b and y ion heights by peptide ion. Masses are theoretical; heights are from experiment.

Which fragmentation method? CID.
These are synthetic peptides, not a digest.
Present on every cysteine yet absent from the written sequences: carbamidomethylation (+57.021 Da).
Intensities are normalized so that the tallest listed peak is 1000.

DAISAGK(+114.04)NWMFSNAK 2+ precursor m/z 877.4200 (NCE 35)
300.155 ... 70 (b3);
332.193 ... 40 (y3);
387.187 ... 50 (b4);
419.225 ... 220 (y4);
436.217 ... 30 (b8++);
442.210 ... 30 (y7++);
458.225 ... 130 (b5);
499.232 ... 20 (y8++);
515.246 ... 50 (b6);
566.293 ... 520 (y5);
594.777 ... 10 (b10++);
620.301 ... 50 (y9++);
648.811 ... 130 (y10++);
668.311 ... 50 (b11++);
684.330 ... 140 (y11++);
697.334 ... 190 (y6);
711.827 ... 70 (b12++);
727.846 ... 460 (y12++);
757.384 ... 130 (b7);
768.849 ... 60 (b13++);
784.388 ... 430 (y13++);
804.367 ... 430 (b14++);
819.906 ... 1000 (y14++);
883.413 ... 80 (y7);
997.456 ... 290 (y8);
1057.506 ... 100 (b9);
1188.547 ... 130 (b10);
1239.594 ... 80 (y9);
1296.615 ... 250 (y10);
1335.615 ... 90 (b11);
1367.652 ... 110 (y11);
1422.647 ... 50 (b12);
1454.684 ... 150 (y12);
1536.690 ... 40 (b13);
1607.727 ... 60 (b14)

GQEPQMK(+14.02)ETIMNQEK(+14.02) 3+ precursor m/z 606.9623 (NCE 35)
186.087 ... 50 (b2);
290.171 ... 40 (y2);
315.130 ... 90 (b3);
332.160 ... 20 (y5++);
388.702 ... 20 (y6++);
407.200 ... 90 (b7++);
418.230 ... 20 (y3);
439.226 ... 20 (y7++);
471.721 ... 70 (b8++);
522.245 ... 80 (b9++);
532.273 ... 210 (y4);
540.241 ... 10 (b5);
574.803 ... 110 (y9++);
578.787 ... 300 (b10++);
640.323 ... 30 (y10++);
644.307 ... 100 (b11++);
663.313 ... 340 (y5);
671.282 ... 20 (b6);
701.329 ... 40 (b12++);
704.352 ... 20 (y11++);
752.879 ... 1000 (y12++);
765.358 ... 50 (b13++);
776.397 ... 100 (y6);
813.392 ... 40 (b7);
817.400 ... 740 (y13++);
829.879 ... 40 (b14++);
877.445 ... 50 (y7);
942.435 ... 30 (b8);
1006.487 ... 20 (y8);
1043.483 ... 20 (b9);
1156.567 ... 10 (b10)

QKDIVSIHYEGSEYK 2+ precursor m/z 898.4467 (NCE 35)
310.176 ... 143 (y2);
372.188 ... 95 (b3);
438.193 ... 24 (y7++);
439.219 ... 24 (y3);
485.272 ... 48 (b4);
542.793 ... 48 (b9++);
583.272 ... 262 (y5);
584.340 ... 71 (b5);
606.780 ... 48 (y10++);
607.314 ... 48 (b10++);
635.825 ... 71 (b11++);
656.314 ... 71 (y11++);
671.372 ... 24 (b6);
679.341 ... 48 (b12++);
712.315 ... 333 (y6);
743.862 ... 71 (b13++);
770.370 ... 214 (y13++);
784.456 ... 167 (b7);
825.394 ... 262 (b14++);
834.417 ... 428 (y14++);
875.378 ... 548 (y7);
921.515 ... 95 (b8);
1012.437 ... 857 (y8);
1084.579 ... 95 (b9);
1125.521 ... 167 (y9);
1212.553 ... 1000 (y10);
1213.621 ... 333 (b10);
1311.622 ... 286 (y11);
1357.675 ... 48 (b12);
1424.706 ... 190 (y12);
1486.717 ... 95 (b13);
1539.733 ... 214 (y13);
1649.781 ... 24 (b14)

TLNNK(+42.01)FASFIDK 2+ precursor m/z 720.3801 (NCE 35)
215.139 ... 30 (b2);
262.140 ... 100 (y2);
329.182 ... 30 (b3);
375.224 ... 70 (y3);
414.219 ... 10 (y7++);
443.225 ... 90 (b4);
459.738 ... 20 (b8++);
499.271 ... 20 (y8++);
522.292 ... 150 (y4);
556.293 ... 40 (y9++);
589.814 ... 20 (b10++);
609.324 ... 350 (y5);
613.330 ... 1000 (b5);
647.327 ... 10 (b11++);
669.856 ... 180 (y11++);
680.361 ... 360 (y6);
760.399 ... 40 (b6);
827.430 ... 670 (y7);
831.436 ... 50 (b7);
918.468 ... 20 (b8);
997.535 ... 230 (y8);
1065.536 ... 40 (b9);
1111.578 ... 200 (y9);
1178.620 ... 80 (b10);
1225.621 ... 310 (y10);
1293.647 ... 90 (b11)

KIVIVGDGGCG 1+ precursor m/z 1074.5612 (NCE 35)
341.255 ... 40 (b3);
350.113 ... 20 (y4);
454.339 ... 100 (b4);
465.140 ... 20 (y5);
522.161 ... 170 (y6);
553.407 ... 560 (b5);
610.429 ... 130 (b6);
621.230 ... 460 (y7);
725.456 ... 1000 (b7);
734.314 ... 340 (y8);
782.477 ... 160 (b8);
833.382 ... 130 (y9);
839.499 ... 340 (b9);
946.466 ... 50 (y10);
999.529 ... 760 (b10)

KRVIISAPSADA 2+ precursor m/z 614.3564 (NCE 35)
205.082 ... 10 (y2);
276.119 ... 20 (y3);
363.151 ... 10 (y4);
384.272 ... 10 (b3);
433.285 ... 70 (b8++);
460.204 ... 520 (y5);
476.801 ... 50 (b9++);
497.356 ... 80 (b4);
512.319 ... 200 (b10++);
531.241 ... 80 (y6);
569.833 ... 1000 (b11++);
610.440 ... 20 (b5);
697.472 ... 60 (b6);
731.357 ... 30 (y8);
768.509 ... 650 (b7);
865.562 ... 10 (b8);
952.594 ... 20 (b9);
1023.631 ... 40 (b10);
1099.611 ... 20 (y11)

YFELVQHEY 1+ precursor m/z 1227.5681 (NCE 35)
440.182 ... 20 (b3);
448.183 ... 90 (y3);
553.266 ... 40 (b4);
576.241 ... 60 (y4);
652.334 ... 50 (b5);
675.310 ... 60 (y5);
780.393 ... 50 (b6);
788.394 ... 100 (y6);
917.436 ... 440 (y7);
1046.494 ... 1000 (b8);
1064.505 ... 40 (y8)

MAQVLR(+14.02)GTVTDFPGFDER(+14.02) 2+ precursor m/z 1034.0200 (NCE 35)
318.177 ... 110 (y2);
543.296 ... 20 (b5);
637.294 ... 40 (y5);
713.413 ... 20 (b6);
734.347 ... 60 (y6);
881.415 ... 700 (y7);
970.550 ... 20 (b9);
996.442 ... 30 (y8);
1071.598 ... 10 (b10);
1097.490 ... 30 (y9);
1186.625 ... 1000 (b11);
1196.558 ... 10 (y10);
1297.606 ... 10 (y11);
1333.693 ... 110 (b12);
1354.627 ... 80 (y12);
1634.836 ... 10 (b15);
1749.863 ... 360 (b16);
1878.906 ... 40 (b17)

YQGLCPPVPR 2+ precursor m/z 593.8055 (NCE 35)
272.172 ... 200 (y2);
292.129 ... 340 (b2);
349.151 ... 110 (b3);
462.235 ... 170 (b4);
468.293 ... 20 (y4);
512.274 ... 60 (y9++);
565.346 ... 680 (y5);
622.265 ... 210 (b5);
725.376 ... 540 (y6);
838.460 ... 60 (y7);
895.482 ... 1000 (y8);
915.439 ... 210 (b8)

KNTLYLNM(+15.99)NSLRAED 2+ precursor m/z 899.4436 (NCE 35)
457.277 ... 77 (b4);
476.214 ... 77 (y8++);
490.226 ... 192 (y4);
603.310 ... 154 (y5);
620.340 ... 115 (b5);
690.342 ... 115 (y6);
733.424 ... 500 (b6);
768.404 ... 269 (b13++);
804.385 ... 231 (y7);
832.925 ... 1000 (b14++);
835.396 ... 154 (y14++);
847.467 ... 115 (b7);
951.420 ... 115 (y8);
1065.463 ... 423 (y9);
1108.546 ... 38 (b9);
1178.547 ... 346 (y10);
1341.610 ... 346 (y11);
1454.694 ... 77 (y12);
1555.742 ... 77 (y13);
1669.785 ... 77 (y14)

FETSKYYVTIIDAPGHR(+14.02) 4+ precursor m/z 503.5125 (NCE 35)
189.135 ... 10 (y1);
240.638 ... 170 (y4++);
276.156 ... 230 (y5++);
277.118 ... 190 (b2);
297.150 ... 10 (b5++);
298.171 ... 20 (y8+++);
326.194 ... 20 (y2);
331.854 ... 50 (y9+++);
333.670 ... 40 (y6++);
364.877 ... 20 (y10+++);
378.166 ... 20 (b3);
383.215 ... 70 (y3);
390.212 ... 270 (y7++);
419.231 ... 10 (y11+++);
446.754 ... 180 (y8++);
460.213 ... 50 (b7++);
465.198 ... 10 (b4);
473.586 ... 30 (y12+++);
480.268 ... 200 (y4);
497.277 ... 240 (y9++);
516.284 ... 20 (y13+++);
545.295 ... 30 (y14+++);
546.812 ... 100 (y10++);
551.305 ... 80 (y5);
560.271 ... 40 (b9++);
578.977 ... 1000 (y15+++);
593.293 ... 50 (b5);
608.305 ... 70 (b16+++);
616.814 ... 70 (b10++);
621.992 ... 100 (y16+++);
628.343 ... 30 (y11++);
666.332 ... 90 (y6);
673.356 ... 20 (b11++);
709.875 ... 20 (y12++);
730.869 ... 80 (b12++);
756.356 ... 20 (b6);
779.416 ... 40 (y7);
843.425 ... 10 (b15++);
919.420 ... 40 (b7);
1018.488 ... 50 (b8);
1119.536 ... 20 (b9)

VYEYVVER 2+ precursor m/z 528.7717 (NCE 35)
175.119 ... 20 (y1);
263.139 ... 400 (b2);
304.162 ... 100 (y2);
392.182 ... 180 (b3);
397.706 ... 10 (y6++);
403.230 ... 230 (y3);
479.237 ... 70 (y7++);
502.298 ... 200 (y4);
555.245 ... 80 (b4);
654.313 ... 120 (b5);
665.362 ... 490 (y5);
753.382 ... 50 (b6);
794.404 ... 1000 (y6);
882.424 ... 30 (b7);
957.468 ... 60 (y7)

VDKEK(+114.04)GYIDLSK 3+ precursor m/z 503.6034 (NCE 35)
215.103 ... 110 (b2);
234.145 ... 30 (y2);
236.624 ... 10 (b4++);
288.174 ... 40 (y5++);
343.198 ... 40 (b3);
347.229 ... 190 (y3);
357.693 ... 190 (b5++);
369.705 ... 10 (y6++);
386.203 ... 70 (b6++);
398.216 ... 20 (y7++);
462.256 ... 270 (y4);
467.735 ... 250 (b7++);
472.240 ... 70 (b4);
519.285 ... 110 (y8++);
524.277 ... 120 (b8++);
575.340 ... 410 (y5);
581.791 ... 170 (b9++);
583.806 ... 120 (y9++);
638.333 ... 60 (b10++);
647.854 ... 910 (y10++);
681.849 ... 40 (b11++);
705.367 ... 1000 (y11++);
714.378 ... 50 (b5);
738.403 ... 90 (y6);
771.400 ... 30 (b6);
795.425 ... 270 (y7);
934.463 ... 30 (b7)